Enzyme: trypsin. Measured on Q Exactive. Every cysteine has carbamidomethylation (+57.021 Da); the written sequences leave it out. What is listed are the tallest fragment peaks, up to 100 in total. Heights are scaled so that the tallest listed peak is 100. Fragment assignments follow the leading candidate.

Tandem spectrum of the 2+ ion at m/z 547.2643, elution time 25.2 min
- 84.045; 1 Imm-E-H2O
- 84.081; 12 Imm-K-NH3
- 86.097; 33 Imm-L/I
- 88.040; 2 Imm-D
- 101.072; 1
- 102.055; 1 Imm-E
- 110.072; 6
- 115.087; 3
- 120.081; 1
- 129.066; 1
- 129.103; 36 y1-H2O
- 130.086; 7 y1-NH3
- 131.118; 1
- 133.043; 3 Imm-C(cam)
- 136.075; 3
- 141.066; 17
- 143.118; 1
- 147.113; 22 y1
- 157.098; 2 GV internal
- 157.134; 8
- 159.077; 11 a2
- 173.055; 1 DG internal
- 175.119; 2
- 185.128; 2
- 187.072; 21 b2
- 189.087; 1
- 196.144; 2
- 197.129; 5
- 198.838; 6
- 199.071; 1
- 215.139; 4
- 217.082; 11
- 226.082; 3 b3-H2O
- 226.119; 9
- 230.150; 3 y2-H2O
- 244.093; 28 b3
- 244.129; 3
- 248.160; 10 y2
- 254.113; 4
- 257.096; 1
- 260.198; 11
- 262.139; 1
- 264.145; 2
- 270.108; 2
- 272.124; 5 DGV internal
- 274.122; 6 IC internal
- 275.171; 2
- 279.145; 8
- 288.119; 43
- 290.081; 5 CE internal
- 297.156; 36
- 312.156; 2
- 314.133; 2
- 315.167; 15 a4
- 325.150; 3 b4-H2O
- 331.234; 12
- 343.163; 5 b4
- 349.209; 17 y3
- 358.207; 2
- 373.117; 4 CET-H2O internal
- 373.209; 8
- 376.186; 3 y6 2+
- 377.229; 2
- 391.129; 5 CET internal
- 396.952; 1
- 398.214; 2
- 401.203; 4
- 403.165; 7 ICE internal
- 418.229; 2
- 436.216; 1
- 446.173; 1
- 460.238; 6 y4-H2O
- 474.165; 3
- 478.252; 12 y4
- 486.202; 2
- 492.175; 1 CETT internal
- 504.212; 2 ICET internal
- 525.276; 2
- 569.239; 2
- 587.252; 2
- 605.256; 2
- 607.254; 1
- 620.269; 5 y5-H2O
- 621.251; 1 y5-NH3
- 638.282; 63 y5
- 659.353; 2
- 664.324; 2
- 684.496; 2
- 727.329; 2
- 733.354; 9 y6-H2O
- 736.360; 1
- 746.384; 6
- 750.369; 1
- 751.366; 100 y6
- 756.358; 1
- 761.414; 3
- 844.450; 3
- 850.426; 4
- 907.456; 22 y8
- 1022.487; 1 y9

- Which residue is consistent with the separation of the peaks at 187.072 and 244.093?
  Gap 57.021: glycine (G), residue mass 57.021.

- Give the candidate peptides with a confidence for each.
  ADGVICETTK 0.99

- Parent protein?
  Alpha-mannosidase (FUT82_03790, A0AAE6ISU0, Treponema phagedenis), residues 962 to 971 (not unique: other genes encoding it, 1).

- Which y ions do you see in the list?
  y1, y2, y3, y4, y5, y6, y8 and y9.

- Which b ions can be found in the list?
  b2, b3 and b4.

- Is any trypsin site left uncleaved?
  Zero missed sites.